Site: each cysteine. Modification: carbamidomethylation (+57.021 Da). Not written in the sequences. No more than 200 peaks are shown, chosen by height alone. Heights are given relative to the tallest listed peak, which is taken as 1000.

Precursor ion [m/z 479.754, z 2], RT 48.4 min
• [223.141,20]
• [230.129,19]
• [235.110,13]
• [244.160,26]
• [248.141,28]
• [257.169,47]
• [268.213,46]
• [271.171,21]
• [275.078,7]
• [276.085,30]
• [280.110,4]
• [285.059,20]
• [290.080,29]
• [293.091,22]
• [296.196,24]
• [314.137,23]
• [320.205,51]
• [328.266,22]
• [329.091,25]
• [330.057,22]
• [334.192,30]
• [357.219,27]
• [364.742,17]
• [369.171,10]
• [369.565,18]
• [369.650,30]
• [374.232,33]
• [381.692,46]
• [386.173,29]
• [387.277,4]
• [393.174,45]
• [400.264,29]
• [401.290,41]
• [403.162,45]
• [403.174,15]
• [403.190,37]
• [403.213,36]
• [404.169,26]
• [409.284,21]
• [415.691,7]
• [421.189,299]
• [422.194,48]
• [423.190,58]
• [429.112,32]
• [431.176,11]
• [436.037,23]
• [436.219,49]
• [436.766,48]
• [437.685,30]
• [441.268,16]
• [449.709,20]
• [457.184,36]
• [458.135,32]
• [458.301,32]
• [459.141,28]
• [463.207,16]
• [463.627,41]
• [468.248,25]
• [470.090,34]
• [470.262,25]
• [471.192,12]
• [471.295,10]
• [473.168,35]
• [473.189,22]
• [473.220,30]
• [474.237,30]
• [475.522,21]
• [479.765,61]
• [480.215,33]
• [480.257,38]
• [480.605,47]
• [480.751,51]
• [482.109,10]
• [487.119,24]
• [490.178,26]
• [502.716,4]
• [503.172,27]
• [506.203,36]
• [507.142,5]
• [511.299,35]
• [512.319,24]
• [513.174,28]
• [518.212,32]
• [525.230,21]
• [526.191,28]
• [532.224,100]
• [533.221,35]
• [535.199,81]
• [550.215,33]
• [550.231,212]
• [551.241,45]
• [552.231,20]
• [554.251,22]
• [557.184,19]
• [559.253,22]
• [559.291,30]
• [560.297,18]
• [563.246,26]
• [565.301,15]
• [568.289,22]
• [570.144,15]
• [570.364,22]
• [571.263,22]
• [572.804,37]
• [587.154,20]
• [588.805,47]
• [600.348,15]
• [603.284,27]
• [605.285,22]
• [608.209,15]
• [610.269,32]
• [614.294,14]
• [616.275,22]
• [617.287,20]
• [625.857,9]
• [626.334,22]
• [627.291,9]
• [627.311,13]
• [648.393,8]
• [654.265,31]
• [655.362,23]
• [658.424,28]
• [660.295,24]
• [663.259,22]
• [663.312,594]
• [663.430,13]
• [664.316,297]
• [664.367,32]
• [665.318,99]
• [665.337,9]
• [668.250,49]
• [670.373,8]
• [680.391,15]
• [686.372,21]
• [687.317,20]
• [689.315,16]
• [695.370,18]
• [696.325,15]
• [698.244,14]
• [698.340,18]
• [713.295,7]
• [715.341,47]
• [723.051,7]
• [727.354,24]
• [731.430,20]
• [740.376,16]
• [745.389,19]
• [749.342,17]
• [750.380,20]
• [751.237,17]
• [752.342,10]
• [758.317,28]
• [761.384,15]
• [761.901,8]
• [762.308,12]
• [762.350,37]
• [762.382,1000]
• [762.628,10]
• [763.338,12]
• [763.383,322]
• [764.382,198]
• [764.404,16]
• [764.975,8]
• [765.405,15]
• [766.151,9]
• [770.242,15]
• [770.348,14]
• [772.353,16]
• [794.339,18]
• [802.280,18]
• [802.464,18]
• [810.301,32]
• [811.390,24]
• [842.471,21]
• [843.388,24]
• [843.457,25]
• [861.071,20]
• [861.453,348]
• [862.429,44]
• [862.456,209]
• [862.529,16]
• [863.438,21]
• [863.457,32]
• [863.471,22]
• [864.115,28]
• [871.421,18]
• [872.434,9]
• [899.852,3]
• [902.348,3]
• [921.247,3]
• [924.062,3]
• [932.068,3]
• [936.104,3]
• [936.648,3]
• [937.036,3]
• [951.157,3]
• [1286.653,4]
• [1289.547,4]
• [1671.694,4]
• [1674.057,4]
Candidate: PVVLECGGK 98%
Elemental formula: C41H71N11O13S | Bonds covered: 5 of 8 | Residues whose order the peaks leave open: C6-K9
Interpreted peaks: 290.08 (int(EC)); 296.20 (b(3)); 381.69 (y(7)++); 403.17 (y(4)-H2O); 409.28 (b(4)); 421.19 (y(4)); 422.19 (y(4) isotope); 441.27 (int(VVLE)); 532.22 (y(5)-H2O); 550.23 (y(5)); 663.31 (y(6)); 664.32 (y(6) isotope); 665.32 (y(6) 2nd isotope); 762.38 (y(7)); 763.38 (y(7) isotope); 764.38 (y(7) 2nd isotope); 843.46 (y(8)-H2O); 861.45 (y(8)); 862.46 (y(8) isotope); 863.46 (y(8) 2nd isotope)

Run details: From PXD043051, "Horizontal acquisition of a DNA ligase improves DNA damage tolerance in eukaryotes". The sample analysed here came from Adineta vaga. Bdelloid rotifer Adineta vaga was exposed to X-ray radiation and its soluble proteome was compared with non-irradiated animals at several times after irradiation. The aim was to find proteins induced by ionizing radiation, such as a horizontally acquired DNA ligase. Peptides were generated by digestion with trypsin. The spectra were recorded on timsTOF Pro.